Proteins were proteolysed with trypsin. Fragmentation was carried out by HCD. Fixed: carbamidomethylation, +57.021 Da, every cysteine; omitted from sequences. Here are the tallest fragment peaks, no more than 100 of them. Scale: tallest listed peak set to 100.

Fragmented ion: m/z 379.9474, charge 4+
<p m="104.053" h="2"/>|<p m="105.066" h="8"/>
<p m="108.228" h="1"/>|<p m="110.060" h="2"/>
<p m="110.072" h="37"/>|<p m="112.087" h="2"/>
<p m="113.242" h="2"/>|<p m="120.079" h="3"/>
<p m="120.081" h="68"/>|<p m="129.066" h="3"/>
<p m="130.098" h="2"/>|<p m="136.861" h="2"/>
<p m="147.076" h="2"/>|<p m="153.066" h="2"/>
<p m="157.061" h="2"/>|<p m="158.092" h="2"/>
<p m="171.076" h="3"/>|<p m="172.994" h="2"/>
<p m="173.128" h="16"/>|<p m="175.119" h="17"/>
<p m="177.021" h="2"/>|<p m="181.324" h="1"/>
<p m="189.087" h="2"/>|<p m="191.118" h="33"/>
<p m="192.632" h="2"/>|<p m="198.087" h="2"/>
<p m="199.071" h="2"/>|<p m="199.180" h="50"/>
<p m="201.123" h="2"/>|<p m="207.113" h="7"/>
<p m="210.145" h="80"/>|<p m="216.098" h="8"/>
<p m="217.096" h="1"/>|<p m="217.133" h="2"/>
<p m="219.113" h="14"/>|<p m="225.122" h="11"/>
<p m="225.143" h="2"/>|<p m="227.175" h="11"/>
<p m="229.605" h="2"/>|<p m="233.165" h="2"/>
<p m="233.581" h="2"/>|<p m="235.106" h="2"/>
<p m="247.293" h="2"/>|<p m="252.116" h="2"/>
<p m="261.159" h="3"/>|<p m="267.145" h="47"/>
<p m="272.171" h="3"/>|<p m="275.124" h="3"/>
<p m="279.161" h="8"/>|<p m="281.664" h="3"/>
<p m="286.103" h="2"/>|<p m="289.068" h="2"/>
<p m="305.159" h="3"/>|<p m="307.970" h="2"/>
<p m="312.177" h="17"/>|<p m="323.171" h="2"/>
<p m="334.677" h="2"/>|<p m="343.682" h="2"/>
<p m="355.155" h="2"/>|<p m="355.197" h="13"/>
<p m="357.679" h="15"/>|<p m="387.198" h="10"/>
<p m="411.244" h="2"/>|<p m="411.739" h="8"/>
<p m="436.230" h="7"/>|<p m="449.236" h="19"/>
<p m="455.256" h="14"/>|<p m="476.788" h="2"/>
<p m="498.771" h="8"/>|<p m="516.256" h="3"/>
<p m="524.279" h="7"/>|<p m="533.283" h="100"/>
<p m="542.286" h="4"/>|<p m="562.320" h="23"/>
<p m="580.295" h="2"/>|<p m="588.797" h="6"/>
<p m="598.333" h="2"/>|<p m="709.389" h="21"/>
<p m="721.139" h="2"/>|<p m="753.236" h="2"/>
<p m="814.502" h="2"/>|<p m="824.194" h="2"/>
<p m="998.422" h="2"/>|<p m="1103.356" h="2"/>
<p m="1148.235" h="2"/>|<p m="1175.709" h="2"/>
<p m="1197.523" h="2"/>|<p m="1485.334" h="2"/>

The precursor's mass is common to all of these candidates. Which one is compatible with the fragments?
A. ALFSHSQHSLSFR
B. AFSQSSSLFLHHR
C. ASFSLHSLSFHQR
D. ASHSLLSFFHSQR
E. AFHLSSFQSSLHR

Candidate B. Ion types: b and y; matched: 1 for A, 13 for B, 1 for C, 1 for D and 3 for E.

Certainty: 99%
Identified fragments:
533.283: y9-H2O^2
120.081: immonium F
110.072: immonium H
191.118: a2
562.320: y4
709.389: y5
449.236: y3
175.119: y1
312.177: y2
173.128: internal SL-CO
455.256: y7^2
219.113: b2
355.197: y5^2
225.122: y3^2
216.098: internal SQ
498.771: y8^2
411.739: y6^2
207.113: internal FS-CO
542.286: y9^2
281.664: y4^2
275.124: internal HH
261.159: internal LF
233.165: internal LF-CO
198.087: internal SQ-H2O
112.087: immonium R-NH3
201.123: internal SL
235.106: internal FS
158.092: y1-NH3
217.096: internal FS-H2O